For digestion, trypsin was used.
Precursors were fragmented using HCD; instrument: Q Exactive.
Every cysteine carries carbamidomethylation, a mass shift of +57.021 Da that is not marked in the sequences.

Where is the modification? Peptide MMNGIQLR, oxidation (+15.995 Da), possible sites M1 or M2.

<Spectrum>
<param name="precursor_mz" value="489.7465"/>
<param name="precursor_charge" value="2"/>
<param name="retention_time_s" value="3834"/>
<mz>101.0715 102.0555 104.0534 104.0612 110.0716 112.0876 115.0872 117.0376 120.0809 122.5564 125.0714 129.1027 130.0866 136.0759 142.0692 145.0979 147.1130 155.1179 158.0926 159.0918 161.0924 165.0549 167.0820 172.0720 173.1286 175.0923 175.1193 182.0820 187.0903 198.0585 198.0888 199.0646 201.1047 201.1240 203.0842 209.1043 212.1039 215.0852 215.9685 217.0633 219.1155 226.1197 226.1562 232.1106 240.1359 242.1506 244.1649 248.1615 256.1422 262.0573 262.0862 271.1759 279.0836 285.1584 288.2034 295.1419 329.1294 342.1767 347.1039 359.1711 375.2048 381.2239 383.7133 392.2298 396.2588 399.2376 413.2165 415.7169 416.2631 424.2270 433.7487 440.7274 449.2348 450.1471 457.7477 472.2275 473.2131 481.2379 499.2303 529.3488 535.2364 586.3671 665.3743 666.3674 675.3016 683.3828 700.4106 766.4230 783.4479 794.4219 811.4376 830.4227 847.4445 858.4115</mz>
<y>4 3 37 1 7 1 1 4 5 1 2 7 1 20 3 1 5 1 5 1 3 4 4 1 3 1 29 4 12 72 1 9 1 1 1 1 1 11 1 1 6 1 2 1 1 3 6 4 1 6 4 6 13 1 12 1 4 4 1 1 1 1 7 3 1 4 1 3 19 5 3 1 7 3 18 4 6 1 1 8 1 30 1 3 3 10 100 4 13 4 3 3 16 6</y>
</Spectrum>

It is M2, and not M1, that fits y7++ at 424.2270 and y7 at 847.4445. The position is M2, as in MM(ox)NGIQLR.

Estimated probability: 0.99
Peaks accounted for: 175.1193: y1, 288.2034: y2, 416.2631: y3, 529.3488: y4, 586.3671: y5, 700.4106: y6, 847.4445: y7, 424.2270: y7++, 279.0836: b2, 450.1471: b4, 158.0926: y1-NH3, 271.1759: y2-NH3, 399.2376: y3-NH3, 683.3828: y6-NH3, 783.4479: y7-CH4SO, 830.4227: y7-NH3, 392.2298: y7-CH4SO++, 415.7169: y7-NH3++, 215.0852: b2-CH4SO, 329.1294: b3-CH4SO, 499.2303: b5-CH4SO, 457.7477: prec-CH4SO++, 481.2379: prec-NH3++, 172.0720: int(NG), 242.1506: int(IQ), 262.0862: int(M(ox)N), 285.1584: int(NGI), 413.2165: int(NGIQ), 101.0715: Q immonium, 104.0534: M immonium, 112.0876: R-NH3 immonium